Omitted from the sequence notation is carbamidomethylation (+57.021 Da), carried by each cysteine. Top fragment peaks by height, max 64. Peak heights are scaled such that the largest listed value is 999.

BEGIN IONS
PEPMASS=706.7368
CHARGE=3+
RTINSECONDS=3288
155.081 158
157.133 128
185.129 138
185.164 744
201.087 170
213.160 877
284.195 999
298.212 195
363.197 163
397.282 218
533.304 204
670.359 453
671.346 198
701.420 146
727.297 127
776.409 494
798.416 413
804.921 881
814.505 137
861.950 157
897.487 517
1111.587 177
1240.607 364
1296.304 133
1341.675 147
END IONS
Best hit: VLALLGPLTEDVVQHAVTSR (0.99)
Modifications: none
Chemical formula: C94H160N26O29
Calculated monoisotopic mass: 2117.1845 Da
Intensity explained: 90%
Bonds covered: 13 of 19
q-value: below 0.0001
Species: Amycolatopsis mediterranei
Assignments:
| m/z | ion |
|---|---|
| 155.081 | internal-GP |
| 157.133 | internal-LA-CO |
| 185.129 | internal-LA |
| 185.164 | a2 |
| 213.160 | b2 |
| 284.195 | b3 |
| 298.212 | internal-LAL |
| 363.197 | y3 |
| 397.282 | b4 |
| 533.304 | y5 |
| 670.359 | y6 |
| 671.346 | y12^2 |
| 776.409 | y14^2 |
| 798.416 | y7 |
| 804.921 | y15^2 |
| 897.487 | y8 |
| 1111.587 | y10 |
| 1240.607 | y11 |
| 1341.675 | y12 |

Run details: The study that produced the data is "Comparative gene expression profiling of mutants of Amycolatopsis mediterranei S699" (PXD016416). The sample was taken from Amycolatopsis mediterranei S699. Sample conditions: material: cells. Protein digestion was performed with trypsin. Instrument | Q Exactive.